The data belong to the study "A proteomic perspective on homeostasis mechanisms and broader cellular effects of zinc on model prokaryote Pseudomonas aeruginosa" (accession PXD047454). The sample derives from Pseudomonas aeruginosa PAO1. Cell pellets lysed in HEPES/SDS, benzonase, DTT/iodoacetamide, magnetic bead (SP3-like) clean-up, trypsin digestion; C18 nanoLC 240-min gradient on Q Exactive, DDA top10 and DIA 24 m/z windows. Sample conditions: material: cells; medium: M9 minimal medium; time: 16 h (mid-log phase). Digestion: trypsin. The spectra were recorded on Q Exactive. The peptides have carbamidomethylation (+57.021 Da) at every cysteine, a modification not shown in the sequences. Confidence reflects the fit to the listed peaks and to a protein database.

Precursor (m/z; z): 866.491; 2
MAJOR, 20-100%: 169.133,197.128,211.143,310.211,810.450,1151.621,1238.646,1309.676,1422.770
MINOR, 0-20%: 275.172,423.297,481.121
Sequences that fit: {"IPVIASGGIHNLGDIQK": 0.90}
Mods: none
Calculated monoisotopic mass: 1730.9679 Da
Explained intensity: 89%
Bonds covered: 6 of 16
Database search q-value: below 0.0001
From protein: 1-(5-phosphoribosyl)-5-[(5-phosphoribosylamino)methylideneamino] imidazole-4-carboxamide isomerase (hisA, Q9HU43)
Precursor neutral mass: 1730.967 Da
Order not fixed by the main ion series: I1-P2, G7-I15, Q16-K17
Ion assignments: b3 = 310.211, b2 = 211.143, internal PV = 197.128, y13 = 1309.676, y11 = 1151.621, y14 = 1422.770, y12 = 1238.646, internal PV-CO = 169.133, b4 = 423.297, y2 = 275.172